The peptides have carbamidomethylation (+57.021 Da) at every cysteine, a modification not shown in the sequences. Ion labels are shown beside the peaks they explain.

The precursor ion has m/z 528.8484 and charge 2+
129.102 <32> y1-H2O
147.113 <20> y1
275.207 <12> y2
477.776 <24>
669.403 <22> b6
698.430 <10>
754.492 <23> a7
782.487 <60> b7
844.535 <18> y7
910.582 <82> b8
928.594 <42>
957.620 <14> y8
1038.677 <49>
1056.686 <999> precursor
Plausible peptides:
* VLARTQIKK | 0.99
Calculated mass: 1055.6815 Da | Explained intensity: 91% | Cleavages seen: 5 of 8 | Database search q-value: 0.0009 | Organism: Homo sapiens | Neutral mass: 1055.682 Da | Order taken from the database: A3-Q6

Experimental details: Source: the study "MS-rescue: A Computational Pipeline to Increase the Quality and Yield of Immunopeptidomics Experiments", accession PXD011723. organism=Homo sapiens. Detergent lysis, W6/32 anti-HLA class I immunoprecipitation, acid elution, reversed-phase prefractionation pooled into two fractions (odd/even), nano-UPLC-MS/MS on Orbitrap Fusion Lumos, unspecific cleavage, label-free. Conditions of this sample: strain: Jurkat; material: cells; health: T-cell acute lymphoblastic leukemia; treatment: lysis with sodium deoxycholate; dose: 0.25% (w/v); extract: HLA class I immunoprecipitation (W6/32); fraction: pooled even fractions. Protease: none. The mass spectrometer used for acquisition was Orbitrap Fusion Lumos.